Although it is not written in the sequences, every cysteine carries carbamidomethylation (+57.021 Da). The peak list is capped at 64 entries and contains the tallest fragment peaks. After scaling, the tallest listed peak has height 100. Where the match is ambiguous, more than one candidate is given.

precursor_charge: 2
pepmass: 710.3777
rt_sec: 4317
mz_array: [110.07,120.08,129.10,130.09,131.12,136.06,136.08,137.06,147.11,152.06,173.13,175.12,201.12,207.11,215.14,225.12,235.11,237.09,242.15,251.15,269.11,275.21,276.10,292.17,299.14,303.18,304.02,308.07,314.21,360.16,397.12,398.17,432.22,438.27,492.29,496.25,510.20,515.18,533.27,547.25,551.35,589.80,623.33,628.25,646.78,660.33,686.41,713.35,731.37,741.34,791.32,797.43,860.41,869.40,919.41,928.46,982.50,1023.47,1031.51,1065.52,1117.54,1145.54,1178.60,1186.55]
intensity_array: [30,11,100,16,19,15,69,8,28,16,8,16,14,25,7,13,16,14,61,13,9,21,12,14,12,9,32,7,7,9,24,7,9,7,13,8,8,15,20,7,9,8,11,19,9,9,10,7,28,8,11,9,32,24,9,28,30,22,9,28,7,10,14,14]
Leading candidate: LQIHMMDLYKK
ID confidence: 0.99
Chemical formula: C64H106N16O16S2; Theoretical neutral mass: 1418.7414 Da; Mass error: -0.4 ppm; Bonds covered: 8 of 10; Order not fixed by the main ion series: L1-Q2, M6-D7
Explained peaks: 147.11 (y1), 275.21 (y2), 438.27 (y3), 551.35 (y4), 797.43 (y6), 928.46 (y7), 1065.52 (y8), 533.27 (y8²⁺), 1178.60 (y9), 589.80 (y9²⁺), 242.15 (b2), 492.29 (b4), 623.33 (b5), 869.40 (b7), 982.50 (b8), 1145.54 (b9), 129.10 (y1-H2O), 130.09 (y1-NH3), 225.12 (b2-NH3), 251.15 (internal IH), 269.11 (internal HM), 292.17 (internal YK), 360.16 (internal MDL), 515.18 (internal HMMD), 110.07 (imm. H), 136.08 (imm. Y)
Probably mixed in: AYYYEALDEQR, 2+, precursor 710.82. Ions: 175.12 (y1), 235.11 (b2), 303.18 (y2), 432.22 (y3), 547.25 (y4), 660.33 (y5), 731.37 (y6), 860.41 (y7), 1023.47 (y8)

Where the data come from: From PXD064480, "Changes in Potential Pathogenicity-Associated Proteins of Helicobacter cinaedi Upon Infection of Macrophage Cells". This sample is of Helicobacter cinaedi CCUG 18818 = ATCC BAA-847 origin. Conditions of this sample: strain: ATCC BAA-847. Peptides were produced with trypsin as the protease. Spectra were acquired on Q Exactive HF.